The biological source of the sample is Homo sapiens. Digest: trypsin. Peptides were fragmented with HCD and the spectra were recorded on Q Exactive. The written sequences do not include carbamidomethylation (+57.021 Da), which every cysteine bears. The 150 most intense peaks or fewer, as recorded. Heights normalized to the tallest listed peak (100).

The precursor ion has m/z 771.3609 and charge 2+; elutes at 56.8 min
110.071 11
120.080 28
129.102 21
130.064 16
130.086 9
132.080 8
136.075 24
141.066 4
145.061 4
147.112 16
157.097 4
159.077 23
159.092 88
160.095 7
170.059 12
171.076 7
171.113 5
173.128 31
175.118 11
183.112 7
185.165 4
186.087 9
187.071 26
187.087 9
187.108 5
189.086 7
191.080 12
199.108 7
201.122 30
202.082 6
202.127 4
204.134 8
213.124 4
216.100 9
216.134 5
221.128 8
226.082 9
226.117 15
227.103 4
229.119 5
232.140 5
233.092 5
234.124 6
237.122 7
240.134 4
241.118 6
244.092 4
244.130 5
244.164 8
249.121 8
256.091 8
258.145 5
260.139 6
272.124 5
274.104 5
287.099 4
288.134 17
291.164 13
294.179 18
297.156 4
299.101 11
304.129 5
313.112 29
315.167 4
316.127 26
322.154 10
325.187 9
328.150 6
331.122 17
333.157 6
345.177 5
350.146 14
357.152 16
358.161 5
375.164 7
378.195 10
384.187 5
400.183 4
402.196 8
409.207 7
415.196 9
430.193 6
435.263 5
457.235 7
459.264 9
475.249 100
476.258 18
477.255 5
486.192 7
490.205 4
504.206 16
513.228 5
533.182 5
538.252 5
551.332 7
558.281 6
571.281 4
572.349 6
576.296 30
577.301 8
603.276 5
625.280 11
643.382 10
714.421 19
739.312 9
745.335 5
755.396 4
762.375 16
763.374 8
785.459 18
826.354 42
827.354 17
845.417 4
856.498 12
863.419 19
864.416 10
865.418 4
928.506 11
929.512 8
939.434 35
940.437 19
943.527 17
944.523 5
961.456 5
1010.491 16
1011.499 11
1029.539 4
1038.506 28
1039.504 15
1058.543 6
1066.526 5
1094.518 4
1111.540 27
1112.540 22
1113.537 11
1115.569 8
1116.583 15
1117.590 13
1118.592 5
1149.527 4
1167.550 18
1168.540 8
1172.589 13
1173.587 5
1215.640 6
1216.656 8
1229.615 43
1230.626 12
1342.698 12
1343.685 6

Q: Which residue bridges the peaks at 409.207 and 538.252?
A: The match is glutamate (E): gap 129.045, residue mass 129.043.

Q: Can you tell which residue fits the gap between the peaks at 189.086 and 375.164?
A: The two peaks differ by 186.078; this matches tryptophan (W), residue mass 186.079.

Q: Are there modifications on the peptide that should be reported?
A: No.

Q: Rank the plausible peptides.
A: STWEVISNSEDFK
Est. probability: 0.99

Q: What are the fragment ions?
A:
- y1, 147.112
- y2, 294.179
- y3, 409.207
- y4, 538.252
- y5, 625.280
- y7, 826.354
- y8, 939.434
- y9, 1038.506
- y10, 1167.550
- b2, 189.086
- b3, 375.164
- b4, 504.206
- b5, 603.276
- y1-18, 129.102
- y1-17, 130.086
- y10-18, 1149.527
- b2-18, 171.076
- b3-18, 357.152
- b4-18, 486.192
- int. ISN-18, 297.156
- int. ISN, 315.167
- int. ISNS, 402.196
- int. WEV, 415.196
- F immonium, 120.080
- W immonium, 159.092
- W immonium+i, 160.095
- y7+i, 827.354
- y8+i, 940.437
- y9+i, 1039.504
Likely interfering peptide: DASGVTFTWTPSSGK (2+, m/z 770.87): b2 187.071, y2 204.134, b3 274.104, y3 291.164, b4 331.122, y4 378.195, b5 430.193, y5 475.249, y6 576.296, y7 762.375, y8 863.419, y9 1010.491, y10 1111.540